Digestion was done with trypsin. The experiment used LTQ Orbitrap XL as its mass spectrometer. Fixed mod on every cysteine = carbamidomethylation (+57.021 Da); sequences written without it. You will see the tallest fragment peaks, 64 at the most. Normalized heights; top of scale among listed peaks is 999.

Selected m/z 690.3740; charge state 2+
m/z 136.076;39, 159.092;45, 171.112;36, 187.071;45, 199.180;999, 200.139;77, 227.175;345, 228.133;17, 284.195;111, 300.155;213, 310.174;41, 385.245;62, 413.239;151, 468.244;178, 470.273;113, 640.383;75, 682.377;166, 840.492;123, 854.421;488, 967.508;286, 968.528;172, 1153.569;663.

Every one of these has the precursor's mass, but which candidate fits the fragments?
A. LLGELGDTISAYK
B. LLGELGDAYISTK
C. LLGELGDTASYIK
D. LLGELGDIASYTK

It is A, LLGELGDTISAYK. The matched b and y ions number 9 for A, 7 for B, 7 for C and 7 for D.

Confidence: 99%
Fragment ions: 136.076 (immonium Y) | 171.112 (internal LG) | 187.071 (internal GE) | 199.180 (a2) | 227.175 (b2) | 284.195 (b3) | 300.155 (internal LGE) | 310.174 (y2) | 385.245 (a4) | 413.239 (b4) | 468.244 (y4) | 682.377 (y6) | 854.421 (y8) | 967.508 (y9) | 1153.569 (y11)